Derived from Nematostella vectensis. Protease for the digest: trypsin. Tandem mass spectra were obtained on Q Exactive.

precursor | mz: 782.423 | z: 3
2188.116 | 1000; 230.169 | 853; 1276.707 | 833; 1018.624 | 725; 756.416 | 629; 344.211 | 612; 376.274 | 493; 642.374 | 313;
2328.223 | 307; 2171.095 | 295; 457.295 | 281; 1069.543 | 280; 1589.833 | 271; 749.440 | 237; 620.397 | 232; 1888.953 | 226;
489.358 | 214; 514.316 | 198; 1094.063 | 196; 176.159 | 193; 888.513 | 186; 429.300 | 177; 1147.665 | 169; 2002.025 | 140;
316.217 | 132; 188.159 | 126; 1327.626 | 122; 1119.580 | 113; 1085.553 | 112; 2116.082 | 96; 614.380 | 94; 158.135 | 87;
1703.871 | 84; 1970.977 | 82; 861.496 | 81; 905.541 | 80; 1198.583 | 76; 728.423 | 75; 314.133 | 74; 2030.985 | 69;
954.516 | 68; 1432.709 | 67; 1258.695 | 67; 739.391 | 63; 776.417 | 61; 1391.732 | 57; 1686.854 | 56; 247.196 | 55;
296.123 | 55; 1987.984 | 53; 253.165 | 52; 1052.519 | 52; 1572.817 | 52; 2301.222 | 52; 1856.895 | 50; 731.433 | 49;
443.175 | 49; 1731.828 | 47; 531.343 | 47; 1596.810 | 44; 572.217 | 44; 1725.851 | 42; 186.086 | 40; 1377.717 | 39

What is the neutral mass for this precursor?
(m/z − 1.00728) × 3 = 2344.247 Da.

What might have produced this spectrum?
[TMT6plex]-NLGQNPTDEEIREMIK[TMT6plex]
ID confidence: 99%

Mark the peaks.
  186.086 internal GQ
  230.169 cleaved tag
  296.123 internal PTD-H2O
  314.133 internal PTD
  316.217 a1
  344.211 b1
  376.274 y1
  429.300 a2
  443.175 internal PTDE
  457.295 b2
  489.358 y2
  514.316 b3
  572.217 internal PTDEE
  614.380 a4
  620.397 y3
  642.374 b4
  728.423 a5
  731.433 y4-H2O
  739.391 b5-NH3
  749.440 y4
  756.416 b5
  776.417 p-H2O^3
  888.513 y5-NH3
  905.541 y5
  954.516 b7
  1018.624 y6
  1052.519 b8-NH3
  1069.543 b8
  1147.665 y7
  1198.583 b9
  1258.695 y8-H2O
  1276.707 y8
  1327.626 b10
  1391.732 y9
  1572.817 y11-NH3
  1589.833 y11
  1596.810 b12
  1686.854 y12-NH3
  1703.871 y12
  1725.851 b13
  1856.895 b14
  1888.953 y14
  2002.025 y15

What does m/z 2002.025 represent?
Assignment for m/z 2002.025: y15, i.e. the last 15 residues (LGQNPTDEEIREMIK), charge 1+.

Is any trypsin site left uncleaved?
The missed-cleavage count is 1, with no cut after R12.